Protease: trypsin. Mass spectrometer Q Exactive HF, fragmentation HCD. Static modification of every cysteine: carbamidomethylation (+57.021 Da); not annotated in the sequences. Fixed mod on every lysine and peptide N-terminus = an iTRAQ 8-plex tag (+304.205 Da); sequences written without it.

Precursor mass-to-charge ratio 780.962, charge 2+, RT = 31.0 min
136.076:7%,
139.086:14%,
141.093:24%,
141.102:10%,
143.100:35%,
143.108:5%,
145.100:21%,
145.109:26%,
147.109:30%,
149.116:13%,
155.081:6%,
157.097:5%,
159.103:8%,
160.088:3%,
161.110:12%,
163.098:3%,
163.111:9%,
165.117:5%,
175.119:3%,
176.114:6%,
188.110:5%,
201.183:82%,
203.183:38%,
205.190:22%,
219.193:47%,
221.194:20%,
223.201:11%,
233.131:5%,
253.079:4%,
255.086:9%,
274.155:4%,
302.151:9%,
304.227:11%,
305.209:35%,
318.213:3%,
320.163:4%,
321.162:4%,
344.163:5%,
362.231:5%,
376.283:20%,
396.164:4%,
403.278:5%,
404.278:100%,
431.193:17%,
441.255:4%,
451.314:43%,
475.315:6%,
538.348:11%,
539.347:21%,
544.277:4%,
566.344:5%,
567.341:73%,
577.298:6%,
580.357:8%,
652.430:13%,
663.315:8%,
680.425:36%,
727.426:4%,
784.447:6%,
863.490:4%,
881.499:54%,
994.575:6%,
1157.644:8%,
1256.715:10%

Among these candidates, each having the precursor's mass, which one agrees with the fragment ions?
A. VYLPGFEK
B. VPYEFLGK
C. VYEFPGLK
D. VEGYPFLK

VYLPGFEK, choice A. In terms of matched b and y ions, the counts are 11 for A, 3 for B, 5 for C and 3 for D.

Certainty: 0.99
Annotated peaks: 136.08 (immonium Y), 302.15 (int(PGF)), 305.21 (whole tag), 376.28 (a1), 404.28 (b1), 431.19 (int(PGFE)), 441.26 (y5 2+), 451.31 (y1), 539.35 (a2), 567.34 (b2), 580.36 (y2), 652.43 (a3), 680.43 (b3), 727.43 (y3), 784.45 (y4), 863.49 (y5-H2O), 881.50 (y5), 994.58 (y6), 1157.64 (y7)